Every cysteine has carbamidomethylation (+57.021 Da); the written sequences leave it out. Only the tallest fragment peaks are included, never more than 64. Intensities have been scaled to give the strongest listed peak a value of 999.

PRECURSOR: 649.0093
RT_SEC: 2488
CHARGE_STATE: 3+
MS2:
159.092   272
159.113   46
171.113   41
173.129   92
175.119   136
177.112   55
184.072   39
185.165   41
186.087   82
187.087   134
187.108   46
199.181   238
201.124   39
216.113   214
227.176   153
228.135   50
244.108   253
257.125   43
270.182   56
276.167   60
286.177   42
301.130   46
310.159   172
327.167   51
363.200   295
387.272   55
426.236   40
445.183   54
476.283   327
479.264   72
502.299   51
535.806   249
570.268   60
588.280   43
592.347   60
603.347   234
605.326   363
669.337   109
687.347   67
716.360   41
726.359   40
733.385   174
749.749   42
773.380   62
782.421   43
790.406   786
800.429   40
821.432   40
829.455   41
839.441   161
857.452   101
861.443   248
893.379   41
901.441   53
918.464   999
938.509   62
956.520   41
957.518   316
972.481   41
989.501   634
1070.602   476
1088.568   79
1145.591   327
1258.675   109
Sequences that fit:
1) GWGTSVVIGVAGAGQEISTR, very strong, 99%
Mods: none | Elemental formula: C84H137N25O28 | Precursor mass error: -0.2 ppm | Measured neutral mass: 1944.006 Da | Order taken from the database: G1-W2, T4-V6
Annotated peaks: y1 (175.119), y2 (276.167), y3 (363.200), y4 (476.283), y5 (605.326), y6 (733.385), y7 (790.406), y8 (861.443), y9 (918.464), y10 (989.501), y11 (1088.568), y12 (1145.591), y13 (1258.675), b2 (244.108), b3 (301.130), b6 (588.280), b7 (687.347), b8 (800.429), b9 (857.452), b10 (956.520), y6-NH3 (716.360), y7-NH3 (773.380), y9-NH3 (901.441), y10-NH3 (972.481), b6-H2O (570.268), b7-H2O (669.337), b8-H2O (782.421), b9-H2O (839.441), b10-H2O (938.509), a2 (216.113), a9 (829.455), internal-SV-CO (159.113), internal-IG (171.113), internal-IS-CO (173.129), internal-GQ (186.087), internal-SV (187.108), internal-IS (201.124), internal-GVA (228.135), internal-AGQ (257.125), internal-VIG (270.182), internal-SVV (286.177), imm W (159.092)

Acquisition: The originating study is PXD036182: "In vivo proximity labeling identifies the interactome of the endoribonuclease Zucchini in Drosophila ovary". Organism(s): Drosophila melanogaster. Experimental condition: material: ovary; genotype: transgenic Zucchini-TurboID; treatment: bait: Zucchini-TurboID; extract: streptavidin-enriched biotinylated peptides. Digest: trypsin. The spectra come from Orbitrap Eclipse, and fragmentation was by HCD.